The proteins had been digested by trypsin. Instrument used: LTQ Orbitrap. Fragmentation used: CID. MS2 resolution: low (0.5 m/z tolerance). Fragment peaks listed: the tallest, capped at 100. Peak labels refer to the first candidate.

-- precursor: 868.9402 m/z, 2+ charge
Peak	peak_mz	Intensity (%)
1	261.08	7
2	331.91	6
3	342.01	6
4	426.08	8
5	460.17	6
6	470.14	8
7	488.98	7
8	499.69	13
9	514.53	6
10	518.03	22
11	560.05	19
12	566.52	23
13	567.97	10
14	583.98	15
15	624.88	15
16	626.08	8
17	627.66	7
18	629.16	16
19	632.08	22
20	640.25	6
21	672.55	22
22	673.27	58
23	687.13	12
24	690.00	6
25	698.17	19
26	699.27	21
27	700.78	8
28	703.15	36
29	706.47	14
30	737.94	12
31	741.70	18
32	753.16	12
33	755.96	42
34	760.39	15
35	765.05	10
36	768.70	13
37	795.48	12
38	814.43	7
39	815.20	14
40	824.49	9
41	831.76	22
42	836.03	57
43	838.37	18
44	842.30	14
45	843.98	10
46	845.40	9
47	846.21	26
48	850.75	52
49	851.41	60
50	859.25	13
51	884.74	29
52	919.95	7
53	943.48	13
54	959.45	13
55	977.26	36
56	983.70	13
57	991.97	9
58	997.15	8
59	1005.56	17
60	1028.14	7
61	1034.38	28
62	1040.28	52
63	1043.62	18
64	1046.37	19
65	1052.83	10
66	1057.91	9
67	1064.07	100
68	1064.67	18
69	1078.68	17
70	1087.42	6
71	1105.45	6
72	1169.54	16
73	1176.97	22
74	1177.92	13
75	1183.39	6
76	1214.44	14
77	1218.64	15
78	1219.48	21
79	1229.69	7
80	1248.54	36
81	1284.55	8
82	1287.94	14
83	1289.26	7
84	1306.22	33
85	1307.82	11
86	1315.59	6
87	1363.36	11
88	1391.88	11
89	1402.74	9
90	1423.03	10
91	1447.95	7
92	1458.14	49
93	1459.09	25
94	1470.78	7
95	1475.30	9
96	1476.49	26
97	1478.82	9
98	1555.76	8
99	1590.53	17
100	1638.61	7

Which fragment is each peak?
261.08 y_2, 342.01 b_3, 518.03 y_5, 560.05 b_5, 624.88 y_12²⁺, 632.08 y_6, 673.27 b_6, 698.17 y_13²⁺, 703.15 y_7, 755.96 y_14²⁺, 760.39 b_7, 846.21 y_8-NH3 or a_8, 977.26 y_9, 1034.38 b_9, 1064.07 y_10, 1087.42 b_10-H2O, 1105.45 b_10, 1219.48 b_11, 1248.54 y_12, 1289.26 b_12-NH3, 1306.22 b_12, 1363.36 b_13, 1476.49 b_14, 1590.53 b_15

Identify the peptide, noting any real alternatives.
IIDFALSNC[+57.0215]ANSGINK
Match confidence: confident

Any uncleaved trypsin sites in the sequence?
No missed cleavages.

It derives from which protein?
Nucleotidyltransferase-like protein (C8U37_105118, A0A2T5IN68), residues 38 to 53.